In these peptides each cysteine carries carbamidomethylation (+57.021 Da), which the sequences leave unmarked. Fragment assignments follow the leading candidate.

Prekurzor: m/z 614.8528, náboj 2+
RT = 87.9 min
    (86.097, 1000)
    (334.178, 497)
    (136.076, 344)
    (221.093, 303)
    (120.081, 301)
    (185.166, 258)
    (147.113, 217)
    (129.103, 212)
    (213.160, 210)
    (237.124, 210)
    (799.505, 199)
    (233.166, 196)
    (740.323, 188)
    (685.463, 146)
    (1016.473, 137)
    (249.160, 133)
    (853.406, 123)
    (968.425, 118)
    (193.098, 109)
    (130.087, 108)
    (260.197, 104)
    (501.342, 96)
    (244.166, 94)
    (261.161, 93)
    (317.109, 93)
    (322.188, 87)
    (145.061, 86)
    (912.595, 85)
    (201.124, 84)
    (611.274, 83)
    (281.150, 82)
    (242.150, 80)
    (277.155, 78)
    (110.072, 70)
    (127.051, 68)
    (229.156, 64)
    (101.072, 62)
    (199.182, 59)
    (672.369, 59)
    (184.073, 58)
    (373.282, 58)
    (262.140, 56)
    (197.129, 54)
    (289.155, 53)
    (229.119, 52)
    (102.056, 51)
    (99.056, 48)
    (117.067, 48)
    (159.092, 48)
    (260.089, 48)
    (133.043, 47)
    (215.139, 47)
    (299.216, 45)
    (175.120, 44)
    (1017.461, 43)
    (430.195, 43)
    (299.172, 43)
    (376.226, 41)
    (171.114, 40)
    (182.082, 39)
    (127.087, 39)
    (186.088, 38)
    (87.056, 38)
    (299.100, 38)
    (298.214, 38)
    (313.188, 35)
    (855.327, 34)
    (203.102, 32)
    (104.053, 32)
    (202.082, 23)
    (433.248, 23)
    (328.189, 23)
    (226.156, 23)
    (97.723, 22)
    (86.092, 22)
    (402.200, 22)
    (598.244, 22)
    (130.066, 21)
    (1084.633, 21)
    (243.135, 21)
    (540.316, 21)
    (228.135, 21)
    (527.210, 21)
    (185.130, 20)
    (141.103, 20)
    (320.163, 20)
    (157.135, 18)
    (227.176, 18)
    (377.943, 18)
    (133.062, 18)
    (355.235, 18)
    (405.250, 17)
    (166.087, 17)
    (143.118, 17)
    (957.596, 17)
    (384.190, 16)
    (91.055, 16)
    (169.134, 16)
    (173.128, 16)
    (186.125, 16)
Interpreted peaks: 147.113: y1 | 260.197: y2 | 373.282: y3 | 501.342: y4 | 685.463: y6 | 799.505: y7 | 912.595: y8 | 1084.633: y10 | 145.061: b2 | 202.082: b3 | 317.109: b4 | 430.195: b5 | 129.103: y1-H2O | 130.087: y1-NH3 | 127.051: b2-H2O | 184.073: b3-H2O | 299.100: b4-H2O | 527.210: b6-NH3 | 598.244: b7-NH3 | 117.067: a2 | 402.200: a5 | 260.089: internal-SGD | 299.172: internal-LNA | 313.188: internal-AIQ | 355.235: internal-IQI | 86.097: L/I immonium | 87.056: N immonium | 101.072: Q immonium
Proposed peptide: GSGDLNAIQIIK - 0.99
PTMs: none
Calculated mass: 1227.6823 Da
Error: +7.1 ppm
Explained intensity: 36%
Cleavages seen: 9 of 11
Order taken from the database: G1-S2, A7-I8

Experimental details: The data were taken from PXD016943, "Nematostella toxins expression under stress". The sample was sourced from Nematostella vectensis. Experimental condition: material: whole polyps (3 females pooled); strain: North Carolina population; treatment: control (20 °C, normal conditions). Digestion was done with trypsin. Mass spectrometer Q Exactive, fragmentation HCD.